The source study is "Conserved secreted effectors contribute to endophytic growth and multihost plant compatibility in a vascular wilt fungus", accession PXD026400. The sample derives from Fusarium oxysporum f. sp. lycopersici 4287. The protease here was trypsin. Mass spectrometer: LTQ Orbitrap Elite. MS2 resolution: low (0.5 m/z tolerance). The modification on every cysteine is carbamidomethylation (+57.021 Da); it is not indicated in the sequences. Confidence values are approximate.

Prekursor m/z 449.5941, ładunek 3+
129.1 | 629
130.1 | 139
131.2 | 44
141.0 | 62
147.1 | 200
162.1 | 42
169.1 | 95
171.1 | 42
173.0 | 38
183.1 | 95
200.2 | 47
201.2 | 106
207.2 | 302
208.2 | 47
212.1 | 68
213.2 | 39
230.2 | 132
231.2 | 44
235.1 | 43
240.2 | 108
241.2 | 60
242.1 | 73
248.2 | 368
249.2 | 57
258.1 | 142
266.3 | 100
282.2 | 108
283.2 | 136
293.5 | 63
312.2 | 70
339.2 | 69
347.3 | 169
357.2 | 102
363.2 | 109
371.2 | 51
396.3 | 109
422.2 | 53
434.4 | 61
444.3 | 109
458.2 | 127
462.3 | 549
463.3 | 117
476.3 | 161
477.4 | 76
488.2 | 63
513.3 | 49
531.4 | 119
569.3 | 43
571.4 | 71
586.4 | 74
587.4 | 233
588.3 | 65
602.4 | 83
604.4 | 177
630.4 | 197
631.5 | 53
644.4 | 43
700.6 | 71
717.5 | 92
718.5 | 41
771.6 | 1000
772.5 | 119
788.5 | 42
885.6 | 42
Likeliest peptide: SFKVPALQEVTK, probability 0.99
PTMs: none | Molecular formula: C62H103N15O18 | Monoisotopic mass: 1345.7606 Da | Precursor mass error: -0.1 ppm | Bond coverage: 10 of 11 | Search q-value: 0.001 | Order taken from the database: S1-F2
Ion assignments: 147.1 y1; 248.2 y2; 347.3 y3; 476.3 y4; 604.4 y5; 717.5 y6; 788.5 y7; 885.6 y8; 235.1 b2; 363.2 b3; 462.3 b4; 129.1 y1-H2O; 230.2 y2-H2O; 458.2 y4-H2O; 586.4 y5-H2O; 587.4 y5-NH3; 444.3 b4-H2O; 207.2 a2; 531.4 a5; 630.4 b6 or y11^2; 463.3 b4 isotope; 588.3 y5-NH3 isotope; 718.5 y6 isotope